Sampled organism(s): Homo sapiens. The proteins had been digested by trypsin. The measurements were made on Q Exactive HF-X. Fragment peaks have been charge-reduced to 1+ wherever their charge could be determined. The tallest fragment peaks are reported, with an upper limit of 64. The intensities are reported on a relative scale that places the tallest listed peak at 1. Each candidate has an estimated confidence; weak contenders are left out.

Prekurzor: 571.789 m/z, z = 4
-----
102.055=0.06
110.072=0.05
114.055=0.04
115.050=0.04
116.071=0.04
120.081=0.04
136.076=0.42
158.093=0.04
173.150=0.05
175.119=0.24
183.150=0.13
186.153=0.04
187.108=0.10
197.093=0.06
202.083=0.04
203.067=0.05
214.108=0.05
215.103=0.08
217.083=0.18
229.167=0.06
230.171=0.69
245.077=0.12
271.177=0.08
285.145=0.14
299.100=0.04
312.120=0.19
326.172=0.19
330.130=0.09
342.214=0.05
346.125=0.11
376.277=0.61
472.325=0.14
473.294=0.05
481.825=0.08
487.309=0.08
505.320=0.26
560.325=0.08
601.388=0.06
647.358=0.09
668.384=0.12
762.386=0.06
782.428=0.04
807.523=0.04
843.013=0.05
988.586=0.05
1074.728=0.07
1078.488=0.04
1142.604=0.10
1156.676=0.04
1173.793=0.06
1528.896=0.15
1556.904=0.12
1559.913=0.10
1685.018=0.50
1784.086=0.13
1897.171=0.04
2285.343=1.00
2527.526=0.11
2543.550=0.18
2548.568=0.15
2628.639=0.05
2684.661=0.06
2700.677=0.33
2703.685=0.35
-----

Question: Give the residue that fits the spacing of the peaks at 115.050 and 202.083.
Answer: The gap comes to 87.033. The residue that fits is serine (S), residue mass 87.032.

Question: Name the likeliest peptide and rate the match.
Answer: GGSDDSSK[TMT6plex]DPIDVNYEK[TMT6plex]
ID confidence: 99%
Alternative assignments: nothing close

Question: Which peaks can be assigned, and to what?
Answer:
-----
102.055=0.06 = immonium E
110.072=0.05 = ?
114.055=0.04 = ?
115.050=0.04 = b2
116.071=0.04 = ?
120.081=0.04 = ?
136.076=0.42 = immonium Y
158.093=0.04 = ?
173.150=0.05 = ?
175.119=0.24 = ?
183.150=0.13 = ?
186.153=0.04 = ?
187.108=0.10 = ?
197.093=0.06 = ?
202.083=0.04 = b3
203.067=0.05 = ?
214.108=0.05 = ?
215.103=0.08 = ?
217.083=0.18 = ?
229.167=0.06 = ?
230.171=0.69 = whole tag
245.077=0.12 = ?
271.177=0.08 = ?
285.145=0.14 = ?
299.100=0.04 = b4-18
312.120=0.19 = ?
326.172=0.19 = ?
330.130=0.09 = ?
342.214=0.05 = ?
346.125=0.11 = ?
376.277=0.61 = y1
472.325=0.14 = ?
473.294=0.05 = ?
481.825=0.08 = ?
487.309=0.08 = y2-18
505.320=0.26 = y2
560.325=0.08 = y10(3+)
601.388=0.06 = ?
647.358=0.09 = ?
668.384=0.12 = y3
762.386=0.06 = ?
782.428=0.04 = y4
807.523=0.04 = ?
843.013=0.05 = ?
988.586=0.05 = ?
1074.728=0.07 = ?
1078.488=0.04 = b9
1142.604=0.10 = ?
1156.676=0.04 = ?
1173.793=0.06 = ?
1528.896=0.15 = ?
1556.904=0.12 = ?
1559.913=0.10 = ?
1685.018=0.50 = ?
1784.086=0.13 = ?
1897.171=0.04 = ?
2285.343=1.00 = ?
2527.526=0.11 = ?
2543.550=0.18 = ?
2548.568=0.15 = ?
2628.639=0.05 = ?
2684.661=0.06 = ?
2700.677=0.33 = ?
2703.685=0.35 = ?
-----

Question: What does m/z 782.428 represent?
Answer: What appears at m/z 782.428 is y4, namely the last 4 residues (NYEK), charge 1+.

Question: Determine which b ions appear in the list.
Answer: b2, b3 and b9.

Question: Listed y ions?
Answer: y1, y2, y3, y4 and y10.

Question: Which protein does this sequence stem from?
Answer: Poly [ADP-ribose] polymerase 1 (PARP1, P09874), residues 780 to 796.